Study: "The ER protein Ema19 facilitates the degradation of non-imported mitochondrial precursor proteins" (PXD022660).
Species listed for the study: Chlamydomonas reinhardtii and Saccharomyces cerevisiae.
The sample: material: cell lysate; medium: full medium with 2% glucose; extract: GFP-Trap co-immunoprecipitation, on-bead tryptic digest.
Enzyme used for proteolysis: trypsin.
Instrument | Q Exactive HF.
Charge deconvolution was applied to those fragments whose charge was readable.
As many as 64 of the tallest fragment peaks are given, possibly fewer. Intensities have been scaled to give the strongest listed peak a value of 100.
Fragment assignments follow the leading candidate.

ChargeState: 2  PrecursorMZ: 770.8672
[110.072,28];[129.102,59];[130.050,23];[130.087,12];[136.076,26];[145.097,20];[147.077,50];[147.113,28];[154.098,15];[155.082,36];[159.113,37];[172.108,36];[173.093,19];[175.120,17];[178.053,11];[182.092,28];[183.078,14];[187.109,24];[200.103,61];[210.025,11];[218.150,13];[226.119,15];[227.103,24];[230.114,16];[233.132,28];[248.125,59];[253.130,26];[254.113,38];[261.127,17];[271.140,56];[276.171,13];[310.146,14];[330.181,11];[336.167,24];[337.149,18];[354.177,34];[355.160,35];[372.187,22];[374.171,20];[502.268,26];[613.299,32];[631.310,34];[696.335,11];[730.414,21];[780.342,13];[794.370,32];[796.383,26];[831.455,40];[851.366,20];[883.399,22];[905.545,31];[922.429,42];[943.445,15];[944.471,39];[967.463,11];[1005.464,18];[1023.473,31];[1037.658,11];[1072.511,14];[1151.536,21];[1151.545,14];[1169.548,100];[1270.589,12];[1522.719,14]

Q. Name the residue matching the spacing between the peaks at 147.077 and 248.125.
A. The residue matching the gap of 101.048 is threonine (T), residue mass 101.048.

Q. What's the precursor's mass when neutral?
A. Applying (m/z − 1.00728) × 2 yields 1539.720 Da.

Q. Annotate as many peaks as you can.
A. 147.077 (y1+ +Q), 248.125 (y2+ +T), 796.383 (y6+), 943.445 (y7+ +F), 1169.548 (y9+ +PE), 1270.589 (y10+ +T), 200.103 (b2+ +QA), 271.140 (b3+ +A), 372.187 (b4+ +T), 130.050 (y1-NH3+), 230.114 (y2-H2O+), 1151.536 (y9-H2O+), 182.092 (b2-H2O+), 183.078 (b2-NH3+), 253.130 (b3-H2O+), 254.113 (b3-NH3+), 354.177 (b4-H2O+), 355.160 (b4-NH3+), 172.108 (a2+), 145.097 (internal AT-CO), 155.082 (internal AT-H2O), 173.093 (internal AT), 227.103 (internal PE), 276.171 (internal FK), 374.171 (internal PEF), 502.268 (internal PEFK), 631.310 (internal PEFKE), 794.370 (internal PEFKEY), 136.076 (Imm-Y)

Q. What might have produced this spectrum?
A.
  QAATPEFKEYQTQ, probability 99%